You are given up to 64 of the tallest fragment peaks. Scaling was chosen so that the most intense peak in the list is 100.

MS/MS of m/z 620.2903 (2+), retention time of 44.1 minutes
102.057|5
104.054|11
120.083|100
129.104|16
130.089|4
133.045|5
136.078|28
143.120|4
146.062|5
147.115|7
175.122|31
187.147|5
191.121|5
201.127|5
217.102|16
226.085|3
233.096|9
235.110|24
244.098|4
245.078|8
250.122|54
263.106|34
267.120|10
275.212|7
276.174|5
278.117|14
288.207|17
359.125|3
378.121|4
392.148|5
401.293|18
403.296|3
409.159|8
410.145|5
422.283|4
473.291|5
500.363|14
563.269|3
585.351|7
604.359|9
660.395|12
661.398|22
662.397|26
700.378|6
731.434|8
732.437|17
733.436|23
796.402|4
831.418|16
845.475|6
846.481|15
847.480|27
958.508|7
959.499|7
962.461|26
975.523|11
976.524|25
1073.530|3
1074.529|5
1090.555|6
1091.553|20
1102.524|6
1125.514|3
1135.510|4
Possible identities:
- NYMMDYFKK - 99%
Modified residues: none
Molecular formula: C57H82N12O15S2
Error: +15.8 ppm
Matched intensity: 39%
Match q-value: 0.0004
Observed mass: 1238.566 Da
Assigned peaks: 120.083 imm. F, 250.122 a2, 136.078 imm. Y, 962.461 y7, 831.418 y6, 129.104 y1-H2O, 278.117 b2, 104.054 imm. M, 409.159 b3, 275.212 y2, 147.115 y1, 585.351 y4, 700.378 y5, 410.145 internal MDY, 422.283 y3, 130.089 y1-NH3, 378.121 internal MMD, 563.269 y8²⁺
Likely also present: FDENAC(+57.02)VIIR (2+, m/z 618.81): 175.122 y1, 263.106 b2, 288.207 y2, 392.148 b3, 401.293 y3, 500.363 y4, 660.395 y5, 731.434 y6, 845.475 y7

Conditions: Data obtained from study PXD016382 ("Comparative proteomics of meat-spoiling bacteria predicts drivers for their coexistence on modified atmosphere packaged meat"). The sample: material: bacterial cells; medium: meat simulation medium; time: exponential growth phase. The proteins were cleaved with trypsin. MS/MS on Q Exactive HF-X, fragmentation by HCD.